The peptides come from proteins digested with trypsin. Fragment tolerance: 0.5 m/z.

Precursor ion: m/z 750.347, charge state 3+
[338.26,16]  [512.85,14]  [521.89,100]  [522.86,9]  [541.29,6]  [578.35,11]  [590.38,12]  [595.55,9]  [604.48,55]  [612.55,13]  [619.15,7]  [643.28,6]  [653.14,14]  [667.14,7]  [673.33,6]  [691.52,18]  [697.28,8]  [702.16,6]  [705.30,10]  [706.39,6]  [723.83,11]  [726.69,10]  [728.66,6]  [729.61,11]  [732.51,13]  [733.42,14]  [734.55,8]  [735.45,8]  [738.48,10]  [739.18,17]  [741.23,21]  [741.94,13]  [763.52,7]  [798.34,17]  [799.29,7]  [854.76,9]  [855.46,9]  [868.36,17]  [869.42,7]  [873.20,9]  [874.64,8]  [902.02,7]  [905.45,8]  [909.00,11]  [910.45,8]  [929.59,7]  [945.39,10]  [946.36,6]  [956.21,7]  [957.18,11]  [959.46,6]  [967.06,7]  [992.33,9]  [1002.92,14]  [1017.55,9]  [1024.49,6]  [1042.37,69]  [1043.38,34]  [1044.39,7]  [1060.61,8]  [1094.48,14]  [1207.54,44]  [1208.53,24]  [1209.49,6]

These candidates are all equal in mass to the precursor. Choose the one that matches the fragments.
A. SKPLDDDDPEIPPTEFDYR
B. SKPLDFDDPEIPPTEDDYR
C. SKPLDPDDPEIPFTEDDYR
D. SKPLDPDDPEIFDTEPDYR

C
Count of matched b and y ions: 8 for A, 10 for B, 19 for C and 15 for D.

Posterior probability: 99%
Peak assignments:
mz,ion
338.26,y2
521.89,y8²⁺
541.29,b5
578.35,y9²⁺
604.48,b11²⁺
653.14,b12²⁺
691.52,y11²⁺
697.28,y5
798.34,y6
799.29,y6 isotope
854.76,y14²⁺
868.36,b8
869.42,b8 isotope
945.39,y7
946.36,y7 isotope
1017.55,y17²⁺
1024.49,y8-H2O
1042.37,y8
1043.38,y8 isotope
1094.48,b10
1207.54,b11
1208.53,b11 isotope